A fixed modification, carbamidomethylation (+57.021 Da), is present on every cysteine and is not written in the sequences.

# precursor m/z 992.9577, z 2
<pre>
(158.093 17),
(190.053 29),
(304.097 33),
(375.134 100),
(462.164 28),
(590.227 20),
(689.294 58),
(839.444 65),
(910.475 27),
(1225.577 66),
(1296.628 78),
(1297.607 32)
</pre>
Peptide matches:
- [Acetyl]-M[Oxidation]NASQVAGEEAPQSGHSVK	99%
Mods: acetylation on the N-terminus and oxidation on M1 | Chemical formula: C80H129N25O32S | Calculated mass: 1983.8956 Da | Precursor mass error: +2.6 ppm | Explained intensity: 91% | Bond coverage: 9 of 18 | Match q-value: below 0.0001
Peaks accounted for:
<pre>
(158.093 17) none,
(190.053 29) b1,
(304.097 33) b2,
(375.134 100) b3,
(462.164 28) b4,
(590.227 20) b5,
(689.294 58) b6,
(839.444 65) y8,
(910.475 27) y9,
(1225.577 66) y12,
(1296.628 78) y13,
(1297.607 32) none
</pre>

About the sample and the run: The sample is from Mus musculus. The study asks how glucose availability shapes the cargo of extracellular vesicles released by gastric cancer cells. GAN-KP mouse gastric cancer cells were cultured in normal glucose, high glucose or long-term high glucose (a model of chronic diabetes), and EVs from the conditioned media were profiled by proteomics and transcriptomics. The sample: strain: GAN-KP gastric cancer cells; material: extracellular vesicles from conditioned medium. Digestion of the proteins employed trypsin. The data come from Q Exactive.